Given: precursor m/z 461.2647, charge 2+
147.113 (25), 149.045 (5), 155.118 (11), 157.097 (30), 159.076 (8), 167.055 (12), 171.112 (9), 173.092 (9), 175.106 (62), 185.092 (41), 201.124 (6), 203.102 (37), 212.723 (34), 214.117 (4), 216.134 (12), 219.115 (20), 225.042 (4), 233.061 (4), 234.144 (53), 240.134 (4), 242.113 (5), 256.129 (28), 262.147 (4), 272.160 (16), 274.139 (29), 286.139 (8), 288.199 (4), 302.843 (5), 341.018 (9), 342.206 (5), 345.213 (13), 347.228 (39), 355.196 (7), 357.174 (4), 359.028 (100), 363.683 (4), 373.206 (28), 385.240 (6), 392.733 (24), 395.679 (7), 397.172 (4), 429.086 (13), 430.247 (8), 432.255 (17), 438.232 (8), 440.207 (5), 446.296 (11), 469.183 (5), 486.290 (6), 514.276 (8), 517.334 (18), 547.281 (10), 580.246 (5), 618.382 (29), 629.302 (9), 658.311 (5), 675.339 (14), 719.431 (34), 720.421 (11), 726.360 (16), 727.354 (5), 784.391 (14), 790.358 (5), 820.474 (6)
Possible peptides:
* TTTTAVISK	firm
Formula: C39H72N10O15; Monoisotopic mass: 920.5179 Da; Precursor mass error: -3.3 ppm; Backbone bonds with an ion: 8 of 8; Species: Homo sapiens; Order not shown by the fragments: none
Ion assignments: 147.11 y1, 175.11 a2, 185.09 b2-H2O, 203.10 b2, 216.13 y2-H2O, 234.14 y2, 256.13 internal TTA-H2O, 272.16 internal TAV, 274.14 internal TTA, 286.14 b3-H2O, 347.23 y3, 373.21 internal TTAV, 446.30 y4, 517.33 y5, 618.38 y6, 719.43 y7, 820.47 y8

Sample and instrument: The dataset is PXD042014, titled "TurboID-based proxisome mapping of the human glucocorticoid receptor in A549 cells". Taxonomy: Homo sapiens. Sample conditions: strain: A549; material: cells; extract: streptavidin pull-down of biotinylated proteins. Proteins were proteolysed with trypsin. Instrument and fragmentation method: Q Exactive HF, HCD.